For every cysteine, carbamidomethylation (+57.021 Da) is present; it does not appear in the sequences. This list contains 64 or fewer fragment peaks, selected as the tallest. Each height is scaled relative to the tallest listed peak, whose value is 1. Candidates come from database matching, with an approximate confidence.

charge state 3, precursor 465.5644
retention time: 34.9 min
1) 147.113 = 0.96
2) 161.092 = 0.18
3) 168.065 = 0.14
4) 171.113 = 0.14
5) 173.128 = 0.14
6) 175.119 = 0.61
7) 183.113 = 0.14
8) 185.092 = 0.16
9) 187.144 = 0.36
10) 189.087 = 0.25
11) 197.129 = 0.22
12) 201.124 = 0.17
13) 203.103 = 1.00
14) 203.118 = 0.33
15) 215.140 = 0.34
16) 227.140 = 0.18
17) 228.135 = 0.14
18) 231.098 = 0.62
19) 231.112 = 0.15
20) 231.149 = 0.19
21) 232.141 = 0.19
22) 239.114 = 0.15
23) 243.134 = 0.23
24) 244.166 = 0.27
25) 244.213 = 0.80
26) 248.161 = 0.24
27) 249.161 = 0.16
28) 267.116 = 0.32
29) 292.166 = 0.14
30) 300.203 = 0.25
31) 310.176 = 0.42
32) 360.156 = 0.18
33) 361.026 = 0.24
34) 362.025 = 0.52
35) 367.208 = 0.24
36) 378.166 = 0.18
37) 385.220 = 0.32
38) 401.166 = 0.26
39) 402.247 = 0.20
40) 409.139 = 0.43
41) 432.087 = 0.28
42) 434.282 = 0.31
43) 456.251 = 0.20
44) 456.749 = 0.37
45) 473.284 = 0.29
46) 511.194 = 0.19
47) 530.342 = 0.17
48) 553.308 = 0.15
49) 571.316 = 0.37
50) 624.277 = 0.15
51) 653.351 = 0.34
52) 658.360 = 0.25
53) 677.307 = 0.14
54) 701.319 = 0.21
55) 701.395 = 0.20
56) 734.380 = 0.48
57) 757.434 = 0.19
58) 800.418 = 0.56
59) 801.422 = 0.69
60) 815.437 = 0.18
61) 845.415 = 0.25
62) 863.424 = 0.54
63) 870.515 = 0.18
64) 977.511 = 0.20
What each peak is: [(147.113, "y1 +K"), (248.161, "y2 +T"), (385.220, "y3 +H"), (571.316, "y5 +SV"), (734.380, "y6 +Y"), (863.424, "y7 +E"), (231.098, "b2 +TE"), (367.208, "y3-18"), (553.308, "y5-18"), (845.415, "y7-18"), (401.166, "b4-18"), (203.103, "a2")]
Candidate: TESTIEYSVHTK
Confidence: 99%
Modifications: none
Chemical formula: C60H95N15O23
Calculated monoisotopic mass: 1393.6725 Da
Protein: Uncharacterized protein (EHI_049950, C4LUJ3)
Taxon: Entamoeba histolytica
Neutral mass: 1393.671 Da
Order not fixed by the main ion series: T1-E2, S3-I5, S8-V9

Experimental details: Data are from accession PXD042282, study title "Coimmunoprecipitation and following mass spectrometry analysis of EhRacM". This one is from Entamoeba histolytica HM-1:IMSS. Proteins were subjected to digestion with trypsin. Instrument of acquisition: Orbitrap Fusion Lumos.